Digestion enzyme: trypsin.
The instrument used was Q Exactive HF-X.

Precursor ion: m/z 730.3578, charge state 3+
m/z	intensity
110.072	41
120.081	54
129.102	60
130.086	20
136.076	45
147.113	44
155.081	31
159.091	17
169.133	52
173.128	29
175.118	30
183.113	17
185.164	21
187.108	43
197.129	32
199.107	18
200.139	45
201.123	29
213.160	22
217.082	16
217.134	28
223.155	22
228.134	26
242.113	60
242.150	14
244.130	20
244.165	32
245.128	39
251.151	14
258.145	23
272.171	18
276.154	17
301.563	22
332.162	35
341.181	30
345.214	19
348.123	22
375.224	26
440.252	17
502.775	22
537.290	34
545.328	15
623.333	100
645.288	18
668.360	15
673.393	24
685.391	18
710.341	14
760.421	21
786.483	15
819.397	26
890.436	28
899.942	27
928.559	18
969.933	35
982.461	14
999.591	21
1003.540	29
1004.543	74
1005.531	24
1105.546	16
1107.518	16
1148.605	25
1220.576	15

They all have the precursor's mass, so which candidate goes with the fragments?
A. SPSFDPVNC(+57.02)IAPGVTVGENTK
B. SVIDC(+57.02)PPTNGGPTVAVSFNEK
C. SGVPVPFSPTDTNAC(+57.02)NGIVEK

It is C, SGVPVPFSPTDTNAC(+57.02)NGIVEK. Ion types: b and y; matched: 1 for A, 4 for B and 11 for C.

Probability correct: 99%
Ion assignments: 120.081 is imm(F); 129.102 is y1-H2O+; 130.086 is y1-NH3+; 147.113 is y1+; 244.130 is b3+; 258.145 is y2-H2O+; 276.154 is y2+; 341.181 is b4+; 375.224 is y3+; 440.252 is b5+; 545.328 is y5+; 819.397 is y7+; 890.436 is y8+; 1105.546 is y10+; 1220.576 is y11+